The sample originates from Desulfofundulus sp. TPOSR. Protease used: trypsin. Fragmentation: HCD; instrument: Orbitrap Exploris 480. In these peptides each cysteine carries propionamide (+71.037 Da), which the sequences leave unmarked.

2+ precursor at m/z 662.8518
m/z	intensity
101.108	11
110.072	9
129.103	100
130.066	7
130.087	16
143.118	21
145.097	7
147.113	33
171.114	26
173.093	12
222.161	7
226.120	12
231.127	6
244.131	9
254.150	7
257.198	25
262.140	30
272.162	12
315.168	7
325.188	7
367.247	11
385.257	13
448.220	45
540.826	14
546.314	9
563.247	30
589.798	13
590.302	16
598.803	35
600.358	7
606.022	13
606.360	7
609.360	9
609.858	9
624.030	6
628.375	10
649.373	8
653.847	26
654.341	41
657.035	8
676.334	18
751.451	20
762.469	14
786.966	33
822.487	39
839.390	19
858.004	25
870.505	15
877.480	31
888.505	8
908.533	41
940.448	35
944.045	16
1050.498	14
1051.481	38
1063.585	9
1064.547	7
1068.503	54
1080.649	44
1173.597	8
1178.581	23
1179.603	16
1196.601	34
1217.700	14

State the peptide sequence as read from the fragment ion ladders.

Precursor m/z = 662.8518, charge = 2+, neutral mass = 1323.689 Da.

With water plus a proton (19.018) as the starting point, the y ladder from the C-terminus reads:
y1 147.113: +128.095 = K
y2 262.140: +115.027 = D
y3 448.220: +186.080 = W
y4 563.247: +115.027 = D
y5 676.334: +113.087 = L/I
y6 839.390: +163.056 = Y
y7 940.448: +101.058 = T
y8 1068.503: +128.055 = Q
y9 1196.601: +128.098 = K
Step from the final y ion to the whole peptide (MH+): 128.10 = K

Reading the b ions from the N-terminus, with a proton (1.007) as the start:
b2 257.198: +256.191 = perhaps K + K
b3 385.257: +128.059 = Q
b5 649.373: +264.116 = possibly T + Y (order not shown)
b7 877.480: +228.107 = possibly D + L/I, or E + V, or M + P (order not shown)
b9 1178.581: +301.101 = possibly D + W (order not shown)
Gap between the last b ion and the whole peptide (MH+, less water): 128.10 = K

The matching peptide is KKQTYIDWDK; 1323.682 Da is its calculated mass. The mass differences alone cannot distinguish L from I.

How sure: firm, 99%
Annotation:
y1	147.113
y2	262.140
y3	448.220
y4	563.247
y5	676.334
y6	839.390
y7	940.448
y8	1068.503
y9	1196.601
y9^2	598.803
b2	257.198
b3	385.257
b5	649.373
b5^2	325.188
b7	877.480
b9	1178.581
b9^2	589.798
y1-18	129.103
y1-17	130.087
y2-18	244.131
y8-18	1050.498
y8-17	1051.481
b3-18	367.247
a1	101.108
p-18^2	653.847
p-17^2	654.341
b9^2 13C	590.302